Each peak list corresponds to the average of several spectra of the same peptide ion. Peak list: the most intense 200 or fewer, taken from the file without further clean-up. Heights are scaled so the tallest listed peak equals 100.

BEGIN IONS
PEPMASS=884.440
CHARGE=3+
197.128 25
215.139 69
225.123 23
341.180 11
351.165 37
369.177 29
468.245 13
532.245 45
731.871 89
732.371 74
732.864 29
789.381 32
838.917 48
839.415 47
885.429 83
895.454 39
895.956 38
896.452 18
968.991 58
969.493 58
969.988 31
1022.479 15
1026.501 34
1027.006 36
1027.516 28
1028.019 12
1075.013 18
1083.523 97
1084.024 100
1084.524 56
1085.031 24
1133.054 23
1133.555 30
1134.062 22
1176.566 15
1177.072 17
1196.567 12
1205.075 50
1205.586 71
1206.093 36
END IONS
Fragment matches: 215.139 = a2; 225.123 = b2-H2O; 369.177 = b4-H2O; 468.245 = b5-H2O; 532.245 = y4; 731.871 = y12^2+; 732.371 = y12^2+ isotope; 732.864 = y12^2+ 2nd isotope; 789.381 = y13^2+; 838.917 = y14^2+; 839.415 = y14^2+ isotope; 895.454 = y15^2+; 895.956 = y15^2+ isotope; 896.452 = y15^2+ 2nd isotope; 968.991 = y16^2+; 969.493 = y16^2+ isotope; 969.988 = y16^2+ 2nd isotope; 1022.479 = y8; 1026.501 = y17^2+; 1027.006 = y17^2+ isotope; 1027.516 = y17^2+ 2nd isotope; 1028.019 = y17^2+ 3rd isotope; 1075.013 = y18-NH3^2+; 1083.523 = y18^2+; 1084.024 = y18^2+ isotope; 1084.524 = y18^2+ 2nd isotope; 1085.031 = y18^2+ 3rd isotope; 1133.054 = y19^2+; 1133.555 = y19^2+ isotope; 1134.062 = y19^2+ 2nd isotope; 1176.566 = y20^2+; 1177.072 = y20^2+ isotope; 1196.567 = y21-NH3^2+; 1205.075 = y21^2+; 1205.586 = y21^2+ isotope; 1206.093 = y21^2+ 2nd isotope
Sequence: ELGSVNDFIVDGNRIYLVDQNDR
Match probability: 99%
Modifications: none; Molecular formula: C114H179N33O40; Bond coverage: 12 of 22; Source protein: Outer membrane protein assembly factor BamB (bamB, P77774); Residues: 282-304; Taxon: Escherichia coli

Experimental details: Sample source (organism): Escherichia coli. Frag. method: HCD.